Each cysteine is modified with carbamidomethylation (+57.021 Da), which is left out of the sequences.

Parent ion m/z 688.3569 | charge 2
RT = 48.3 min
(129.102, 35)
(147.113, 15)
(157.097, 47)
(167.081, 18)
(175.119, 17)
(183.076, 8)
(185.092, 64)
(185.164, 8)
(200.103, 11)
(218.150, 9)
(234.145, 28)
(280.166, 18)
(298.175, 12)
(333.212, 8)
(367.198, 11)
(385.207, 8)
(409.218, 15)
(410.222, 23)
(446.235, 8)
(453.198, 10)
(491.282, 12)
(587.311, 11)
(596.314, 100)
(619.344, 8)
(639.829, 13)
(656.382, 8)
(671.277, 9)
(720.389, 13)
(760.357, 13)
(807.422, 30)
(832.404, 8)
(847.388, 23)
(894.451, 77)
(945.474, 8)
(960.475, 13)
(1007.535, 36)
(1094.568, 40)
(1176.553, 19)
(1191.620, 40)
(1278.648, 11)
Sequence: PSPSLSSTQSAVSK
Certainty: very high
Modified residues: none
Calculated mass: 1374.6991 Da
Error: +0.1 ppm
Cleavages seen: 12 of 13
Protein match: NADH dehydrogenase [ubiquinone] iron-sulfur protein 7, mitochondrial (Ndufs7, Q9DC70)
Protein positions: 40-53
Protein's organism: Mus musculus
Cleavage: one end was not made by the enzyme
Order taken from the database: S10-A11
Matched peaks:
(129.102, 35) [y1-H2O]
(147.113, 15) [y1]
(157.097, 47) [a2]
(167.081, 18) [b2-H2O]
(175.119, 17) [n/a]
(183.076, 8) [n/a]
(185.092, 64) [b2]
(185.164, 8) [n/a]
(200.103, 11) [n/a]
(218.150, 9) [n/a]
(234.145, 28) [y2]
(280.166, 18) [int. PSL-H2O]
(298.175, 12) [int. PSL]
(333.212, 8) [y3]
(367.198, 11) [n/a]
(385.207, 8) [int. SPSL]
(409.218, 15) [n/a]
(410.222, 23) [n/a]
(446.235, 8) [n/a]
(453.198, 10) [n/a]
(491.282, 12) [y5]
(587.311, 11) [y12-H2O(2+)]
(596.314, 100) [y12(2+)]
(619.344, 8) [y6]
(639.829, 13) [y13(2+)]
(656.382, 8) [n/a]
(671.277, 9) [n/a]
(720.389, 13) [y7]
(760.357, 13) [n/a]
(807.422, 30) [y8]
(832.404, 8) [n/a]
(847.388, 23) [n/a]
(894.451, 77) [y9]
(945.474, 8) [n/a]
(960.475, 13) [n/a]
(1007.535, 36) [y10]
(1094.568, 40) [y11]
(1176.553, 19) [n/a]
(1191.620, 40) [y12]
(1278.648, 11) [y13]

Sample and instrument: Organism(s): Mus musculus. Conditions of this sample: genotype: wild type; material: heart; extract: integral membrane fraction (carbonate-extracted); time: adult. The proteins were cleaved with trypsin.